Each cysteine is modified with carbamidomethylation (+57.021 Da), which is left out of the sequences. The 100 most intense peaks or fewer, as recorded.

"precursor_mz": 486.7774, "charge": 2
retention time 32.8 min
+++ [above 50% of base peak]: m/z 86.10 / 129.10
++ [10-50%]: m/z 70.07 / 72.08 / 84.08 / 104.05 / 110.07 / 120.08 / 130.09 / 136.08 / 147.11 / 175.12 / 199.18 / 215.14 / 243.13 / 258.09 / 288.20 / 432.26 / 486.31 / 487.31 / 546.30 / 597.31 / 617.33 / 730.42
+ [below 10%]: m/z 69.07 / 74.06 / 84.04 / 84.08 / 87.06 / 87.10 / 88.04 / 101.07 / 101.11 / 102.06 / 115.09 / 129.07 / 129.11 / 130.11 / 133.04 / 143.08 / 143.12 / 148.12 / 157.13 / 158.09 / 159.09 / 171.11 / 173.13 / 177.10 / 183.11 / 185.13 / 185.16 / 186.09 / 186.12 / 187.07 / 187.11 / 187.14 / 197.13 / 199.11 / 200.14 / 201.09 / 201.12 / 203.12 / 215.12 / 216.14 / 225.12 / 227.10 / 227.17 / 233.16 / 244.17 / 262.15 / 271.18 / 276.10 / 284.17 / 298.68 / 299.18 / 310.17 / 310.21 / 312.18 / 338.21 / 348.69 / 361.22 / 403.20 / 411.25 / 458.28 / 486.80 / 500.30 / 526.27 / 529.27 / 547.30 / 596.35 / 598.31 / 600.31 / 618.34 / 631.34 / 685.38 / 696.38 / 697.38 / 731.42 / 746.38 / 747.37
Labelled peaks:
| m/z | ion |
|---|---|
| 86.10 | immonium L/I |
| 215.14 | a2 |
| 72.08 | immonium V |
| 617.33 | y6 |
| 175.12 | y1 |
| 546.30 | y5 |
| 730.42 | y7 |
| 243.13 | b2 |
| 432.26 | y4 |
| 102.06 | a1 |
| 731.42 | y7 M+1 |
| 618.34 | y6 M+1 |
| 84.04 | immonium E-H2O |
| 338.21 | b3-H2O |
| 87.10 | immonium L/I M+1 |
| 87.06 | immonium N |
| 547.30 | y5 M+1 |
| 361.22 | y3 |
| 262.15 | y2 |
| 600.31 | y6-NH3 |
| 216.14 | a2 M+1 |
| 129.11 | immonium R |
| 158.09 | y1-NH3 |
| 225.12 | b2-H2O |
| 529.27 | y5-NH3 |
Possible sequences:
1. EIIANAVSR (prob. 99%)
Formula: C41H73N13O14; Monoisotopic mass: 971.5400 Da; Precursor error: +0.3 ppm; Share of listed intensity explained: 40%; Bond coverage: 7 of 8; Protein match: Ubiquitin thioesterase OTU (100122756, A0A7M7TES3); Protein positions: 145-153; Organism: Nasonia vitripennis; Residues whose order the peaks leave open: E1-I2

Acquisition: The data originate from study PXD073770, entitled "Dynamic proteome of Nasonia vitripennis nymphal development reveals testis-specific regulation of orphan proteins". Origin (species): Nasonia vitripennis. Enzymatic digestion was performed using trypsin. The instrument was Q Exactive HF.